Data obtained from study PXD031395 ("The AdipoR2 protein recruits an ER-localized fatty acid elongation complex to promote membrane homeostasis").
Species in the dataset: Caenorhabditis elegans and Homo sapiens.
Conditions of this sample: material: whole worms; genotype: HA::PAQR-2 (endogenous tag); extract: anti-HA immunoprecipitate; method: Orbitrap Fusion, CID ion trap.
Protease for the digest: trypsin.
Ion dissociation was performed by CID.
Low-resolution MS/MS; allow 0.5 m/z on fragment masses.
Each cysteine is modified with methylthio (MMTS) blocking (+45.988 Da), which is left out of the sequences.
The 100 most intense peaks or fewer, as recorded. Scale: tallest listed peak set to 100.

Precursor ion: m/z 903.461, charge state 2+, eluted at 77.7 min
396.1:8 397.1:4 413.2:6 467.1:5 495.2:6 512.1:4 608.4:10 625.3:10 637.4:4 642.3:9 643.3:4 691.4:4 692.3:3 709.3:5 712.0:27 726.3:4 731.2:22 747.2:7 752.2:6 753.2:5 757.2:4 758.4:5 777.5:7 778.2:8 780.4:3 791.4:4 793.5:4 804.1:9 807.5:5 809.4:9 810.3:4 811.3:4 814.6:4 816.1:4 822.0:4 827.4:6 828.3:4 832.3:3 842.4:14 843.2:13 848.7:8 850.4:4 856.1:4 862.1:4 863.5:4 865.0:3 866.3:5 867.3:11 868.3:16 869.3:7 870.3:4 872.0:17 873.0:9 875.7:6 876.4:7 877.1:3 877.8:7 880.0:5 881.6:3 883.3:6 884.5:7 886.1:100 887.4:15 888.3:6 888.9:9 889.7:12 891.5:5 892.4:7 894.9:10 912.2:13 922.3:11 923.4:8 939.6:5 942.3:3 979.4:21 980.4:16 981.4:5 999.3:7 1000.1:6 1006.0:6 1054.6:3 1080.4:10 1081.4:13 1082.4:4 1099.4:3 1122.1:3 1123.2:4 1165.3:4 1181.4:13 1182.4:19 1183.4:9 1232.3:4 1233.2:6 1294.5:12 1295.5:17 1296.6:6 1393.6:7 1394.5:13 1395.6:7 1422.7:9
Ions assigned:
ion	m/z
y5	637.4
y6	752.2
y8	922.3
y9	979.4
y10	1080.4
y11	1181.4
y12	1294.5
y13	1393.6
y15^2	804.1
b5	413.2
b6	512.1
b7	625.3
b8	726.3
b9	827.4
b10	884.5
b12	1054.6
b5-NH3	396.1
b6-NH3	495.2
b8-NH3	709.3
b9-H2O	809.4
b10-NH3	867.3
b9 iso1	828.3
y9 iso1	980.4
Interpretation: AGANVVLTTGGIDDLCLK [99%]
Modifications: only the fixed ones
Elemental formula: C76H132N20O26S2
Calculated monoisotopic mass: 1804.9063 Da
Share of listed intensity explained: 23%
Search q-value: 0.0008